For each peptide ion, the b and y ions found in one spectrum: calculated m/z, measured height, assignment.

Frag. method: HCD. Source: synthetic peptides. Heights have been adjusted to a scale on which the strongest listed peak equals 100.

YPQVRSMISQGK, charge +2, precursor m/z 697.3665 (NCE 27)
147.113, 46 (y1)
204.134, 54 (y2)
261.123, 14 (b2)
419.225, 50 (y4)
488.250, 21 (b4)
488.258, 21 (b8++)
595.803, 16 (b10++)
615.835, 100 (y11++)
624.314, 30 (b11++)
644.352, 14 (b5)
862.424, 21 (b7)
975.508, 63 (b8)
1005.551, 16 (y9)
1062.540, 36 (b9)
1133.609, 22 (y10)
1190.599, 42 (b10)
1247.620, 18 (b11)

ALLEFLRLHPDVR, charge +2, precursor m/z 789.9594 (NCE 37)
175.119, 16 (y1)
185.128, 7 (b2)
274.187, 100 (y2)
298.213, 3 (b3)
389.214, 1 (y3)
427.255, 3 (b4)
446.759, 1 (y7++)
486.267, 5 (y4)
503.301, 1 (y8++)
547.329, 1 (b9++)
574.324, 2 (b5)
576.835, 2 (y9++)
623.326, 4 (y5)
653.369, 2 (b11++)
687.408, 1 (b6)
697.899, 1 (y11++)
702.904, 1 (b12++)
736.410, 4 (y6)
843.509, 5 (b7)
956.593, 2 (b8)
1005.595, 1 (y8)
1093.652, 6 (b9)
1190.704, 1 (b10)
1305.731, 38 (b11)
1404.800, 1 (b12)

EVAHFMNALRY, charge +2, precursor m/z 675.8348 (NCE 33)
182.081, 7 (y1)
229.118, 9 (b2)
300.155, 1 (b3)
338.182, 4 (y2)
437.214, 13 (b4)
451.266, 3 (y3)
522.303, 6 (y4)
526.261, 49 (y8++)
561.779, 18 (y9++)
584.283, 6 (b5)
585.298, 13 (b10++)
611.313, 4 (y10++)
636.346, 18 (y5)
715.323, 1 (b6)
767.387, 52 (y6)
829.366, 1 (b7)
900.403, 2 (b8)
914.455, 100 (y7)
1051.514, 20 (y8)
1122.551, 17 (y9)